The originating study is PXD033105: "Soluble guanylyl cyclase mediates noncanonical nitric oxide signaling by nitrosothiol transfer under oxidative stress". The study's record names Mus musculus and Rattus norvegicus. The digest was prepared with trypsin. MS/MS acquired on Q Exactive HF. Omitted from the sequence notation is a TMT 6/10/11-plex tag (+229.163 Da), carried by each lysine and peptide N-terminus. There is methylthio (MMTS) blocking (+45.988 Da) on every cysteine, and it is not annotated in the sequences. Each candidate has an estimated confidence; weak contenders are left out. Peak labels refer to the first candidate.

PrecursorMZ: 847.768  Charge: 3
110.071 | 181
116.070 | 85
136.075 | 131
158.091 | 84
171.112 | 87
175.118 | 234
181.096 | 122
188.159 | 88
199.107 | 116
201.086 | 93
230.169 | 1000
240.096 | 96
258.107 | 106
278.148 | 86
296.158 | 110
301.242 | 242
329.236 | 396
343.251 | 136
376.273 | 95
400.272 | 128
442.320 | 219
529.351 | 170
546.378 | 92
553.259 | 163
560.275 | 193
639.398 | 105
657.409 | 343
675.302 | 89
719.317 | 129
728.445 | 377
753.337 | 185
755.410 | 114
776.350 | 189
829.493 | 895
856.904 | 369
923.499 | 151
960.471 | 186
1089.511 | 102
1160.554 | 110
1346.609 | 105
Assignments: 175.118 = y1, 560.275 = y4, 675.302 = y5, 776.350 = y6, 960.471 = y8, 1089.511 = y9, 1160.554 = y10, 1346.609 = y12, 856.904 = y16^2+, 329.236 = b1, 442.320 = b2, 529.351 = b3, 657.409 = b4, 728.445 = b5, 829.493 = b6, 158.091 = y1-17, 639.398 = b4-18, 301.242 = a1, 171.112 = internal-TP-28, 181.096 = internal-TP-18, 199.107 = internal-TP, 201.086 = internal-EA, 240.096 = internal-QE-18, 258.107 = internal-QE, 278.148 = internal-TPP-18, 296.158 = internal-TPP, 553.259 = internal-PPTAGE, 230.169 = whole tag
Plausible peptides:
* VLSQATPPTAGEAELATDQQER (0.99)
Elemental formula: C104[13C]4H178N29[15N]O40 | Intensity explained: 81% | Cleavages seen: 14 of 21 | Protein: Hsp70-binding protein 1 (Hspbp1, Q6IMX7) | Species: Rattus norvegicus | Precursor neutral mass: 2540.282 Da